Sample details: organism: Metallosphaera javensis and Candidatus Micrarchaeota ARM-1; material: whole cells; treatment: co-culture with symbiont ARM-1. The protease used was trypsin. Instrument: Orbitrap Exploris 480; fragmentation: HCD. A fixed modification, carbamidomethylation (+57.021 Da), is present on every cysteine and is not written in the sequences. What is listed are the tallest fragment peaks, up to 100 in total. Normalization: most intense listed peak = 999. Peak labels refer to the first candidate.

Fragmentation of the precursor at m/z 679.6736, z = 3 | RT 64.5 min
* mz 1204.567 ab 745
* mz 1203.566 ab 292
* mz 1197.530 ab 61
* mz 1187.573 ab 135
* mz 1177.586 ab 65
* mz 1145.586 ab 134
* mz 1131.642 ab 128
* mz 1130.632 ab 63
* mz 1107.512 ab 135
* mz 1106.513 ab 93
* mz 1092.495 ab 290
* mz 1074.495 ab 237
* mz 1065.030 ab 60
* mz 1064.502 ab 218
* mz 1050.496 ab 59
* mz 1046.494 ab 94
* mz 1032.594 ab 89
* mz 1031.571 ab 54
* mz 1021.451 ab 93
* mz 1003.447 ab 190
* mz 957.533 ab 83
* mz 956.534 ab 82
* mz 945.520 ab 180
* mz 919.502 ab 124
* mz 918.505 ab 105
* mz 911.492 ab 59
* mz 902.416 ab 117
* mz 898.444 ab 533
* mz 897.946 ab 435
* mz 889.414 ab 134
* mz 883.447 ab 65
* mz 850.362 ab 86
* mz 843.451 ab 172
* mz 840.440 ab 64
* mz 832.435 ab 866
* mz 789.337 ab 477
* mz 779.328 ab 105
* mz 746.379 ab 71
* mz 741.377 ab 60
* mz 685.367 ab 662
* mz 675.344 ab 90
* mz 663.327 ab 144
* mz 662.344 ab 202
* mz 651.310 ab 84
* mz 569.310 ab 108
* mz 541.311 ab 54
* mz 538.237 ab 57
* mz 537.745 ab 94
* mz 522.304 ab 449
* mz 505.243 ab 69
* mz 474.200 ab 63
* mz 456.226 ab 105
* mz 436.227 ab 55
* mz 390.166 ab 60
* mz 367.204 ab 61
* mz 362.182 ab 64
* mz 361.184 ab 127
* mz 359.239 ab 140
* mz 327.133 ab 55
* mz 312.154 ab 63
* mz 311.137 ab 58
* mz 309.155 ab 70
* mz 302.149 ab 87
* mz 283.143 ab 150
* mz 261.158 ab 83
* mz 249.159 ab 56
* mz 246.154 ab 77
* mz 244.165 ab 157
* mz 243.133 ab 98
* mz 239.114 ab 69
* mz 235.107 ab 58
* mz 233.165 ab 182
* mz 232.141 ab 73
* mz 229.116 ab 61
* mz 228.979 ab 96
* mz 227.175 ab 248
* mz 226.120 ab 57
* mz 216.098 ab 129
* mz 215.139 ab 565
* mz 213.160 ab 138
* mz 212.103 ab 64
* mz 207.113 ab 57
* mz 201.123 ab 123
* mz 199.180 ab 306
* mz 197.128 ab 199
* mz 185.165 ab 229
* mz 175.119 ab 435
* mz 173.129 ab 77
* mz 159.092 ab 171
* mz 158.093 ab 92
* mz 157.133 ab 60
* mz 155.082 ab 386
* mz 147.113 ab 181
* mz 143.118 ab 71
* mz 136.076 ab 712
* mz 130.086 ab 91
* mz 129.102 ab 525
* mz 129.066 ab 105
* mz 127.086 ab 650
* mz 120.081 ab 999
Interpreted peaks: 175.119 (y1); 246.154 (y2); 359.239 (y3); 522.304 (y4); 685.367 (y5); 832.435 (y6); 945.520 (y7); 897.946 (y14 2+); 243.133 (b2); 1021.451 (b8); 1092.495 (b9); 158.093 (y1-NH3); 312.154 (b3-H2O); 1003.447 (b8-H2O); 1074.495 (b9-H2O); 537.745 (b9-H2O 2+); 538.237 (b9-NH3 2+); 1187.573 (b10-H2O); 215.139 (a2); 1064.502 (a9); 474.200 (FYY internal); 120.081 (imm F); 136.076 (imm Y); 898.444 (y14 2+ M+1)
Leading candidate: E[Methyl]VSYREENALFYYLAR - 0.85
PTMs: methylation on E1
Theoretical neutral mass: 2036.0003 Da
Matched intensity: 43%
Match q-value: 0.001
Observed mass: 2035.999 Da
Order not fixed by the main ion series: E1-V2, S3-N8